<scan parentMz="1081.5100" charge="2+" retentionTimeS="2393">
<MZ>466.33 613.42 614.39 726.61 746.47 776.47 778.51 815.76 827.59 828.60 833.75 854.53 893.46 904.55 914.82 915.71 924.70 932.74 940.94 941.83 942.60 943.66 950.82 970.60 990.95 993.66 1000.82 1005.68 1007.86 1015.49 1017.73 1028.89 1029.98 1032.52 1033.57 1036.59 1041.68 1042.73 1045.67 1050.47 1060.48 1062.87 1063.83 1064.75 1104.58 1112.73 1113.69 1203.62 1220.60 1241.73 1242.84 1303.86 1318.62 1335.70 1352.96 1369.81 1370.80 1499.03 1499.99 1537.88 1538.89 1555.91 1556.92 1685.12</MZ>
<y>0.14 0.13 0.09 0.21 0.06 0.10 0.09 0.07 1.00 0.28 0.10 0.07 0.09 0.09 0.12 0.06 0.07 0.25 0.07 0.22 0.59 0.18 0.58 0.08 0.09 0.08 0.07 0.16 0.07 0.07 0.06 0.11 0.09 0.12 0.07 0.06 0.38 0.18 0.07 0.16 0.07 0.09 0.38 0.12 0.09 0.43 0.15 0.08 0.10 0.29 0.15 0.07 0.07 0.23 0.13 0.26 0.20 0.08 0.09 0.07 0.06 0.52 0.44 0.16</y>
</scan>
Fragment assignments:
466.33 → y3 +YKR
613.42 → y4 +F
726.61 → y5 +L
827.59 → y6 +T
942.60 → y7 +D
1041.68 → y8 +V
1112.73 → y9 +A
1241.73 → y10 +E
1369.81 → y11 +Q
1555.91 → y13 +GE
778.51 → y13++
950.82 → y16++ +NTE
1050.47 → b9
1220.60 → b11 +AV
1335.70 → b12 +D
924.70 → y7-H2O
1537.88 → y13-H2O
776.47 → b7-NH3
904.55 → b8-NH3
1032.52 → b9-H2O
1104.58 → b10-NH3
1203.62 → b11-NH3
1318.62 → b12-NH3
893.46 → a8
828.60 → y6 isotope
943.66 → y7 isotope
1042.73 → y8 isotope
1113.69 → y9 isotope
1242.84 → y10 isotope
1370.80 → y11 isotope
1556.92 → y13 isotope
Best match: YVNTEGEQEAVDTLFYKR
Confidence: probable
Formula: C96H144N24O33
Theoretical neutral mass: 2161.0328 Da
Bonds covered: 11 of 17
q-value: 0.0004
From protein: 3-isopropylmalate dehydrogenase (leuB, P05645)
Location: 149-166
Precursor neutral mass: 2161.005 Da
Stretches of unproven order: Y1-V2, N3-E5, G6-E7, Y16-R18

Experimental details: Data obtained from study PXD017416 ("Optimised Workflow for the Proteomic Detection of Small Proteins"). The sample analysed here came from Bacillus subtilis subsp. subtilis str. 168. Proteins were subjected to digestion with trypsin. MS2 fragmentation method: CID. Fragment masses are of low resolution, good to about 0.5 m/z.